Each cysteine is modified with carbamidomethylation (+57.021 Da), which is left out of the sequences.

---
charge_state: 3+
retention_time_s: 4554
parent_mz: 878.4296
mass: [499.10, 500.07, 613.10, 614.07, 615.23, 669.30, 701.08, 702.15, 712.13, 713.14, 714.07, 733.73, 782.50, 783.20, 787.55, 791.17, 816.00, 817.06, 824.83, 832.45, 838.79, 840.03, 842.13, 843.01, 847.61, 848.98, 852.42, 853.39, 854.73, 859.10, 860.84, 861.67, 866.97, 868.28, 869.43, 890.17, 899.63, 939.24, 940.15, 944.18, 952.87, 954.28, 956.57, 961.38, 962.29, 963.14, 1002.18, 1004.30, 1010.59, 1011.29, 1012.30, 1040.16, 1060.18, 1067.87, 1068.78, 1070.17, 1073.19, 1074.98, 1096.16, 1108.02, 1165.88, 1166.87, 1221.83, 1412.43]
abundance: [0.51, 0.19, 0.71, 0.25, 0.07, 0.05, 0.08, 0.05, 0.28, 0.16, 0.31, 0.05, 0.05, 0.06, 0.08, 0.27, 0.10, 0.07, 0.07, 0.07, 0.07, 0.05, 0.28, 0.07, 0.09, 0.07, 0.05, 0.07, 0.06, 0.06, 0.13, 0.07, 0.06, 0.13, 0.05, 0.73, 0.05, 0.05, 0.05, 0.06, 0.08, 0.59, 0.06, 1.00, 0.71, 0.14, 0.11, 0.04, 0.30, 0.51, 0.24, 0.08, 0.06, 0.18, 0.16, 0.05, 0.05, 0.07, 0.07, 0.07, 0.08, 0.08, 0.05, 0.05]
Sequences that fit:
1. LGSALMQDPSM(+15.99)SSMLENLVNPVQR, probability 45%
2. LGSALMQDPSMSSM(+15.99)LENLVNPVQR, probability 30%
3. LGSALM(+15.99)QDPSMSSMLENLVNPVQR, probability 15%
Measured neutral mass: 2632.267 Da
What each peak is, assuming the first: y4 499.10, y5 613.10, y6 712.13, y8 939.24, y15(2+) 860.84, b7 701.08, b8 816.00, b15(2+) 783.20, b16(2+) 847.61, b18(2+) 961.38, b19(2+) 1011.29, b20(2+) 1067.87, b22(2+) 1165.88, y4+i 500.07, y5+i 614.07, y6+i 713.14

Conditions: Protease: trypsin. Precursors were fragmented using CID. MS2 resolution: low (0.5 m/z tolerance).